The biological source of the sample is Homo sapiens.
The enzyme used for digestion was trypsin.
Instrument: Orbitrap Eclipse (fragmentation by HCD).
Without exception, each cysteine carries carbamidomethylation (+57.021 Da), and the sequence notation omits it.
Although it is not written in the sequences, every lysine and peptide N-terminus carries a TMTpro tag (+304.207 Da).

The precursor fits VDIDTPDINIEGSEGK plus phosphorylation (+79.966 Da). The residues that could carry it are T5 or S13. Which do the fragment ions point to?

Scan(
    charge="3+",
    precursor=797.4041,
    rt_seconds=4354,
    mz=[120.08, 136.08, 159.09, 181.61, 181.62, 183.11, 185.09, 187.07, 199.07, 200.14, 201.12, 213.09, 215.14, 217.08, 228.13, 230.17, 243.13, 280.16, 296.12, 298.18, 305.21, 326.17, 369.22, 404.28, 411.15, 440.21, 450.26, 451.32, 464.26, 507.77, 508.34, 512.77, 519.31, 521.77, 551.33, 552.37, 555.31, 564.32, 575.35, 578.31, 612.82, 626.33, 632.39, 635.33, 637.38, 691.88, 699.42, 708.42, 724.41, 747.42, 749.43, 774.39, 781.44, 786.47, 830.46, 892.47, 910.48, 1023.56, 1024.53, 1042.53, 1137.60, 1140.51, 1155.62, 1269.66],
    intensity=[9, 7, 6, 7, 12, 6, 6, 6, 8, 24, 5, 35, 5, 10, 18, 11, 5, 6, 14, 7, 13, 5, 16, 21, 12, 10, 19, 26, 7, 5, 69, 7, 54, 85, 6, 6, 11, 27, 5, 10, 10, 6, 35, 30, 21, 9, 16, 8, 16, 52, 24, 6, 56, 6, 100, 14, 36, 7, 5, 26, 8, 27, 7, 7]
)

Modification at T5 explains y5 at 781.44, y6 at 910.48 and b7 at 1140.51; modification at S13 does not. With the modification at T5, the peptide reads VDIDT[Phospho]PDINIEGSEGK.

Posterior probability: 0.99
Identified fragments: y1 = 451.32, y2 = 508.34, y3 = 637.38, y4 = 724.41, y5 = 781.44, y6 = 910.48, y7 = 1023.56, y8 = 1137.60, b1 = 404.28, b2 = 519.31, b3 = 632.39, b4 = 747.42, b7 = 1140.51, y6-H2O = 892.47, b5-H3PO4 = 830.46, b7-H3PO4 = 1042.53, b8-H3PO4 = 1155.62, b9-H3PO4 = 1269.66, internal PD-CO = 185.09, internal EG = 187.07, internal SE-H2O = 199.07, internal IN-CO = 200.14, internal PD = 213.09, internal IE-CO = 215.14, internal SE = 217.08, internal IN = 228.13, internal IE = 243.13, internal PDI = 326.17, internal PDIN = 440.21, intact tag = 305.21